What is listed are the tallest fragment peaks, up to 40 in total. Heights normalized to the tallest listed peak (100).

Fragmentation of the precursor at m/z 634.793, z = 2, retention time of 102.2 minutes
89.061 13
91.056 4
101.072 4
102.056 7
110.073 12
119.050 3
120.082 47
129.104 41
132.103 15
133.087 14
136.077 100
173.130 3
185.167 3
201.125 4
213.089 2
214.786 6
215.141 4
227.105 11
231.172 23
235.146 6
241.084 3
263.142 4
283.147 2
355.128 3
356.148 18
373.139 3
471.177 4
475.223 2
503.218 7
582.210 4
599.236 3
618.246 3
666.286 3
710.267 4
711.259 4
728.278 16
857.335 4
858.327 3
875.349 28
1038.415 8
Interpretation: QEDPEEFYVL [almost certain]
PTMs: none
Calculated mass: 1267.5608 Da
Share of listed intensity explained: 75%
Bonds covered: 6 of 9
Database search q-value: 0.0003
From protein: UBX domain-containing protein 6 (UBXN6, Q9BZV1)
Position in protein: 233-242
Neutral mass: 1267.571 Da
Peak identities:
a1+	101.072
imm(E)	102.056
imm(F)	120.082
y1+	132.103
imm(Y)	136.077
internal DP	213.089
internal PE	227.105
y2+	231.172
internal YV-CO	235.146
b2-NH3+	241.084
internal YV	263.142
b3-H2O+	355.128
internal PEE	356.148
b3+	373.139
internal EDPE	471.177
internal PEEF	503.218
b5-NH3+	582.210
b5+	599.236
internal PEEFY	666.286
b6-H2O+	710.267
b6-NH3+	711.259
b6+	728.278
b7-H2O+	857.335
b7-NH3+	858.327
b7+	875.349
b8+	1038.415

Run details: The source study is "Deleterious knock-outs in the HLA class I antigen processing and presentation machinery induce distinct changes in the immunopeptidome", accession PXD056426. Sample origin: Homo sapiens. The sample: strain: HAP1; material: cultured cells; extract: HLA class I immunopeptides (W6/32 immunoprecipitation). These are peptides measured without any protease digest. Instrument and fragmentation method: Q Exactive HF, HCD.